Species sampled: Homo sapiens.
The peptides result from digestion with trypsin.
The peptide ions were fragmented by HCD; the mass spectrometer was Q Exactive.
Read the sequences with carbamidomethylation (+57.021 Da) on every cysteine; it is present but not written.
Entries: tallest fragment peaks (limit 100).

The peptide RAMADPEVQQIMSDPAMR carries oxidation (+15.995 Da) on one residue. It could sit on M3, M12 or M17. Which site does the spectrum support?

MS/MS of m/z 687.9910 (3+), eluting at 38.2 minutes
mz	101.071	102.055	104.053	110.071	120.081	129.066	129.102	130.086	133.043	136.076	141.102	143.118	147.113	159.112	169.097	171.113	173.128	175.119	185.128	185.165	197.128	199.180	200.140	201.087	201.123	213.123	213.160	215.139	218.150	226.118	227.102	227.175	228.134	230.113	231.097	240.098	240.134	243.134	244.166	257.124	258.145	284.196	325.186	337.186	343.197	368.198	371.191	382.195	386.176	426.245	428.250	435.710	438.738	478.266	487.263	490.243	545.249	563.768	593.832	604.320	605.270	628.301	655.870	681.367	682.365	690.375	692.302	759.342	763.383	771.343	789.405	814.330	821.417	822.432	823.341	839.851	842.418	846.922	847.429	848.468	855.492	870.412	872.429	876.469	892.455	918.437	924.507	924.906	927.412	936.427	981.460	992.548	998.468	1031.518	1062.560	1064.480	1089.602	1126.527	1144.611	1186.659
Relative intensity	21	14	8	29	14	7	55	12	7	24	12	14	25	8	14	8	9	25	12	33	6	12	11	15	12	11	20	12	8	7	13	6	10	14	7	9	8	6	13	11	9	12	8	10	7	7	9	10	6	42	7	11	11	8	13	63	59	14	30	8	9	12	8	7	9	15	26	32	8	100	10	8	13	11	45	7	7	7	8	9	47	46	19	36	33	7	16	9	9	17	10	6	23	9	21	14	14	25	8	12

y4 at 490.243, y5 at 605.270 and y6 at 692.302 can be matched with the modification on M17, but not with it on M12. Ion(s) y4 at 490.243, b5 at 545.249 and b7 at 771.343: match for M17, no match for M3. The peptide is RAMADPEVQQIMSDPAM(+15.99)R, with the modification on M17.

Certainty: 0.99
Explained peaks: 101.071 [imm(Q)]; 102.055 [imm(E)]; 104.053 [imm(M)]; 175.119 [y1]; 386.176 [b7++]; 426.245 [y4-CH4SO]; 435.710 [b8++]; 490.243 [y4]; 545.249 [b5]; 563.768 [b10++]; 605.270 [y5]; 628.301 [y6-CH4SO]; 692.302 [y6]; 759.342 [y7-CH4SO]; 771.343 [b7]; 823.341 [y7]; 842.418 [a8]; 870.412 [b8]; 872.429 [y8-CH4SO]; 936.427 [y8]; 998.468 [b9]; 1064.480 [y9]; 1126.527 [b10]